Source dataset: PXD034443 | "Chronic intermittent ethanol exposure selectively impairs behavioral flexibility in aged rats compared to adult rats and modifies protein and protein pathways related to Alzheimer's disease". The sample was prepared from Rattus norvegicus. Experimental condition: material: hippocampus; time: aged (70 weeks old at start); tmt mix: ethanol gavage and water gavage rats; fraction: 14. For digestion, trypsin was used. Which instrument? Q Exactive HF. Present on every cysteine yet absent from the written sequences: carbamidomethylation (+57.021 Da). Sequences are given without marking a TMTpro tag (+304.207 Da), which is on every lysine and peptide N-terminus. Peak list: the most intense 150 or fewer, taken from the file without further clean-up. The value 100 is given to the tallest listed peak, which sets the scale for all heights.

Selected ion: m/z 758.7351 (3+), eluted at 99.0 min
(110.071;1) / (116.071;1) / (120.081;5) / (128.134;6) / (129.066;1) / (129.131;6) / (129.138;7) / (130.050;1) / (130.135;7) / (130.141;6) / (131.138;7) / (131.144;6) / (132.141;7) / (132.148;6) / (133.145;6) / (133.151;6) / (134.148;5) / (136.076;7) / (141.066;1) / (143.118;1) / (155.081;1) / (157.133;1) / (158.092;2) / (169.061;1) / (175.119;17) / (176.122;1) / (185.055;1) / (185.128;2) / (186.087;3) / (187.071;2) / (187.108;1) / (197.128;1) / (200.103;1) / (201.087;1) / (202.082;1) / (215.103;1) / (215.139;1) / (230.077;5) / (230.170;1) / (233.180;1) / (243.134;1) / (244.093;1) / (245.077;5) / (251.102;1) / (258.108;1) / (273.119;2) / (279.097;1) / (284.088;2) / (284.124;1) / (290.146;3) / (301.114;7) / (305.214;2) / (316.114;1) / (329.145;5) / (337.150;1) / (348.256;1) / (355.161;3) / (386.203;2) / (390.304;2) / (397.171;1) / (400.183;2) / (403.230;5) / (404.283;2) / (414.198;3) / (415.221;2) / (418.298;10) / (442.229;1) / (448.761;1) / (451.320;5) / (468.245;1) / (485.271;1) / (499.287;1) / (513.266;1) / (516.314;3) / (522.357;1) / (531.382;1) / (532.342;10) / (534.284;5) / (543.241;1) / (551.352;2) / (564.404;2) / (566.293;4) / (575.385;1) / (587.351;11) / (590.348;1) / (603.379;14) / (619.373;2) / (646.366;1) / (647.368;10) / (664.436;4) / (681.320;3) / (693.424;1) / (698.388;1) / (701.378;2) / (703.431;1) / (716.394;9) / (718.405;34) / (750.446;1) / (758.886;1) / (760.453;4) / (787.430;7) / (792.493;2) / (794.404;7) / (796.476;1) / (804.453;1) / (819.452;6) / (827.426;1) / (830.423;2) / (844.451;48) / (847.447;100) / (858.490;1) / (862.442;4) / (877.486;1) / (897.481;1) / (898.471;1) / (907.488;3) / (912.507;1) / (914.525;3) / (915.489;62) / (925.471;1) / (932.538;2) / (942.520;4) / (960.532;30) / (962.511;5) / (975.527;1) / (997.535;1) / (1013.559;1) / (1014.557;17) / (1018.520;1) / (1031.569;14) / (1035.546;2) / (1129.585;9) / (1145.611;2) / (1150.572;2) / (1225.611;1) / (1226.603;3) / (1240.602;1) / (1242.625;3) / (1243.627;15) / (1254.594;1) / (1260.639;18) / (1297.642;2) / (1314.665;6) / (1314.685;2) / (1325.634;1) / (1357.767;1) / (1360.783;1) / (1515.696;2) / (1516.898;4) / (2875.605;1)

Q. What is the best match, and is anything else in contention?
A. INADELANDVAGAEALLDR - confident, 99%

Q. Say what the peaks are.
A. [(128.13, "reporter"), (129.07, "internal AG"), (129.13, "reporter"), (129.14, "reporter"), (130.14, "reporter"), (130.14, "reporter"), (131.14, "reporter"), (131.14, "reporter"), (132.14, "reporter"), (132.15, "reporter"), (133.15, "reporter"), (133.15, "reporter"), (134.15, "reporter"), (157.13, "internal LA-CO"), (158.09, "y1-NH3"), (175.12, "y1"), (176.12, "y1 13C"), (185.13, "internal LA"), (186.09, "internal NA"), (187.07, "internal AD"), (187.11, "internal DV-CO"), (200.10, "internal AGA"), (201.09, "internal AE"), (202.08, "internal ND-CO"), (215.10, "internal DV"), (215.14, "internal EL-CO"), (230.08, "internal ND"), (243.13, "internal EL"), (245.08, "internal DE"), (258.11, "internal GAE"), (273.12, "y2-NH3"), (290.15, "y2"), (301.11, "internal NAD"), (305.21, "whole tag"), (316.11, "internal ADE"), (329.15, "internal NDV"), (386.20, "y3-NH3"), (390.30, "a1"), (400.18, "internal ANDV"), (403.23, "y3"), (414.20, "internal LAND"), (418.30, "b1"), (499.29, "y4-NH3"), (516.31, "y4"), (532.34, "b2"), (575.39, "a3"), (587.35, "y5"), (603.38, "b3"), (698.39, "y6-H2O"), (701.38, "b4-NH3"), (716.39, "y6"), (718.41, "b4"), (787.43, "y7"), (819.45, "a5"), (827.43, "y8-NH3"), (830.42, "b5-NH3"), (844.45, "y8"), (847.45, "b5"), (897.48, "y9-H2O"), (898.47, "y9-NH3"), (915.49, "y9"), (932.54, "a6"), (942.52, "b6-H2O"), (960.53, "b6"), (997.54, "y10-NH3"), (1013.56, "b7-H2O"), (1014.56, "y10"), (1031.57, "b7"), (1129.59, "y11"), (1145.61, "b8"), (1225.61, "y12-H2O"), (1226.60, "y12-NH3"), (1242.63, "b9-H2O"), (1243.63, "y12"), (1260.64, "b9"), (1297.64, "y13-NH3"), (1314.67, "y13")]

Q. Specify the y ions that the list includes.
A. y1, y2, y3, y4, y5, y6, y7, y8, y9, y10, y11, y12 and y13.

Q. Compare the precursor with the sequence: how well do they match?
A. The error is +0.5 ppm relative to the theoretical m/z of 758.7347.

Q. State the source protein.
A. Spectrin alpha chain, non-erythrocytic 1 (Sptan1, P16086), residues 384 to 402; number of other genes with the same peptide: 2.